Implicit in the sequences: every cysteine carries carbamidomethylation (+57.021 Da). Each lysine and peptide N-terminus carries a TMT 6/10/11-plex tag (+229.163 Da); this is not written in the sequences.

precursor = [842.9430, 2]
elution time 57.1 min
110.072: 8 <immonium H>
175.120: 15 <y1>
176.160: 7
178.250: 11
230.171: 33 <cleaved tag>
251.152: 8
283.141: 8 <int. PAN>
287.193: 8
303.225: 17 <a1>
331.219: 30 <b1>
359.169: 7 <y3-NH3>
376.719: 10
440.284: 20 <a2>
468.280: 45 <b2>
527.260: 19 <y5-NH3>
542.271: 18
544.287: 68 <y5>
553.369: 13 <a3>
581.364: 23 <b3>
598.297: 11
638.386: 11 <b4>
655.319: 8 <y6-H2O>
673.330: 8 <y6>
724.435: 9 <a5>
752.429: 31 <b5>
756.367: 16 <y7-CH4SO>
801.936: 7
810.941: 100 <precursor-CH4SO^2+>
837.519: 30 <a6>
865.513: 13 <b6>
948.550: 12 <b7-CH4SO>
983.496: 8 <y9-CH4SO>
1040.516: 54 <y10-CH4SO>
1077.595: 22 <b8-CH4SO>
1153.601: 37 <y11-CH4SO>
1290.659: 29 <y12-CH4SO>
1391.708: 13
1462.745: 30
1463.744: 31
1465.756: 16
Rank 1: THLGNIM[+15.9949]EPANSR
Chance of being right: 0.99
Runners-up: none
Mods: oxidation on M7
Formula: C67[13C]4H118N21[15N]O23S
Mass error: +8.8 ppm
Explained intensity: 80%
Cleavages seen: 9 of 12
Taxon: Desulfitobacterium hafniense

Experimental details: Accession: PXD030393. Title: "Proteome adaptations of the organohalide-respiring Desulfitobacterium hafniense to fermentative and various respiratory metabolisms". The sample material stems from Desulfitobacterium hafniense DCB-2. Experimental condition: strain: DCB-2; material: cells; extract: OFF-Gel peptide fraction; fraction: 09. Proteolysis: trypsin. The measurements used Orbitrap Fusion Lumos as the mass spectrometer and HCD for fragmentation.